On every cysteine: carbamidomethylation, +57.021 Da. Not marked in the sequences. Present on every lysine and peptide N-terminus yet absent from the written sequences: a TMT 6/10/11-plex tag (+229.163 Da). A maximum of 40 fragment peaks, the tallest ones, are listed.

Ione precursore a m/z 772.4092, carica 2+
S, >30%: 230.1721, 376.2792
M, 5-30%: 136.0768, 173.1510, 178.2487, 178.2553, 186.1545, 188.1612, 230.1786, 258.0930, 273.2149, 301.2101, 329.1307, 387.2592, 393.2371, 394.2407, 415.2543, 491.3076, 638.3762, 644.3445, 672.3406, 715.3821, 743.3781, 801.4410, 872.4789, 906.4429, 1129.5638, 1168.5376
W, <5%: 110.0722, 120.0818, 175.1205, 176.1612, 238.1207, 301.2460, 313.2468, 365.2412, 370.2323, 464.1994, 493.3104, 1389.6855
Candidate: ANPCAYFDK, 99%
Intensity explained: 76%; Backbone bonds with an ion: 7 of 8; Protein's organism: Desulfitobacterium hafniense; Neutral mass: 1542.804 Da; Peptide ends: one end was not made by the enzyme; Stretches of unproven order: P3-C4
Peak labels:
- cleaved tag, 230.1721
- y1, 376.2792
- b2, 415.2543
- b1, 301.2101
- a1, 273.2149
- y7, 1129.5638
- y3, 638.3762
- a2, 387.2592
- b4, 672.3406
- y5, 872.4789
- int. PC, 258.0930
- int. PCA, 329.1307
- b5, 743.3781
- Imm-Y, 136.0768
- y4, 801.4410
- a5, 715.3821
- b8, 1168.5376
- a4, 644.3445
- y2, 491.3076
- b6, 906.4429
- Imm-F, 120.0818

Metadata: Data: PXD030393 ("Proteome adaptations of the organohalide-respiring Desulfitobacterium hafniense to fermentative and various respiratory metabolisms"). The sample was obtained from Desulfitobacterium hafniense DCB-2. Sample conditions: strain: DCB-2; material: cells; extract: OFF-Gel peptide fraction; fraction: 07. Digest: trypsin. Instrument used: Orbitrap Fusion Lumos. Fragmentation used: HCD.